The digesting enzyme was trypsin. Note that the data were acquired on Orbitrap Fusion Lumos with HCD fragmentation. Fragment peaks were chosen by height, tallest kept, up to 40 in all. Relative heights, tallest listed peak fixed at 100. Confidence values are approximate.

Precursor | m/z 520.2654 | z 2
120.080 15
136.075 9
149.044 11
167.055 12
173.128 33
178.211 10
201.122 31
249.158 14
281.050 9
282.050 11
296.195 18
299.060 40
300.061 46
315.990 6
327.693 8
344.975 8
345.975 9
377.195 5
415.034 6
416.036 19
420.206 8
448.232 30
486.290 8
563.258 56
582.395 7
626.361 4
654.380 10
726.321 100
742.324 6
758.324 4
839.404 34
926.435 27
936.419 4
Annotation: 377.195 [y3] | 448.232 [y4] | 563.258 [y5] | 726.321 [y6] | 839.404 [y7] | 420.206 [y7^2] | 926.435 [y8] | 201.122 [b2] | 296.195 [b3-H2O] | 173.128 [a2] | 136.075 [Y immonium]
Putative IDs:
1. LSIYDAAMR, probability 0.99
Mods: none
Molecular formula: C45H74N12O14S
Calculated mass: 1038.5168 Da
Explained intensity: 57%
Bond coverage: 6 of 8
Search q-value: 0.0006
Precursor neutral mass: 1038.516 Da
Order not fixed by the main ion series: A7-R9